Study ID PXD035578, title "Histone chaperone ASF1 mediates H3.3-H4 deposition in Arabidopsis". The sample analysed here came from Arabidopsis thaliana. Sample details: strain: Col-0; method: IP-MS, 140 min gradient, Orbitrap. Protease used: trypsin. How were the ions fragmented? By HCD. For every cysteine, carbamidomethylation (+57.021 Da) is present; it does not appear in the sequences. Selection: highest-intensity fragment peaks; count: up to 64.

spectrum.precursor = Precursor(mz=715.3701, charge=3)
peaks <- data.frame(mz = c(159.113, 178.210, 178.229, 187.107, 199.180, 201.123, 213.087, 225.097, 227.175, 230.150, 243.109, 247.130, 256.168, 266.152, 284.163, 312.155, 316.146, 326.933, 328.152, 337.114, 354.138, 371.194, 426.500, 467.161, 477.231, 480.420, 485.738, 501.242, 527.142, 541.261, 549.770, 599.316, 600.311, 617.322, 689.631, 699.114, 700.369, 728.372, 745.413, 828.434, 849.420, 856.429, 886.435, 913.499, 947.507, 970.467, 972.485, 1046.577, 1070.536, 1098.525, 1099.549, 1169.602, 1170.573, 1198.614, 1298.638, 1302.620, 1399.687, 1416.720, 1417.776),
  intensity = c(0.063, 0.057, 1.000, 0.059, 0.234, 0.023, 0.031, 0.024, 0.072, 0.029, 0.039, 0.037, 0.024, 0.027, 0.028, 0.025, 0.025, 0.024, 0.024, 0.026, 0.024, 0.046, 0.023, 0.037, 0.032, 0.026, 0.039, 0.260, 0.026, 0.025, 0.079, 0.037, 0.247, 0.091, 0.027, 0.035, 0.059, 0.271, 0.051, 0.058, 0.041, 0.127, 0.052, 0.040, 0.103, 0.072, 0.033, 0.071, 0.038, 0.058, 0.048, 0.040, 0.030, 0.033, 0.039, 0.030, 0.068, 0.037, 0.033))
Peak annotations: y2 247.130, y6 617.322, y7 745.413, y9 947.507, y10 1046.577, y13 1416.720, b5 501.242, b6 600.311, b7 728.372, b8 856.429, b9 970.467, b9^2 485.738, b10 1098.525, b10^2 549.770, b12 1298.638, b13 1399.687, y3-H2O 316.146, y8-H2O 828.434, y13-NH3^2 700.369, b9-NH3^2 477.231, b10-NH3^2 541.261, a10 1070.536, int(SV-CO) 159.113, int(SV) 187.107, int(VT) 201.123, int(TK) 230.150, int(QN) 243.109, int(PSV-H2O) 266.152, int(PSV) 284.163, int(PSVS) 371.194
Suggested sequence: RAASDVQQNQVTTKPSVSVE
Posterior probability: 99%
Mods: none; Calculated monoisotopic mass: 2143.0869 Da; Error: +0.7 ppm; Bond coverage: 11 of 19; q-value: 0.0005; Cleavage: one end was not made by the enzyme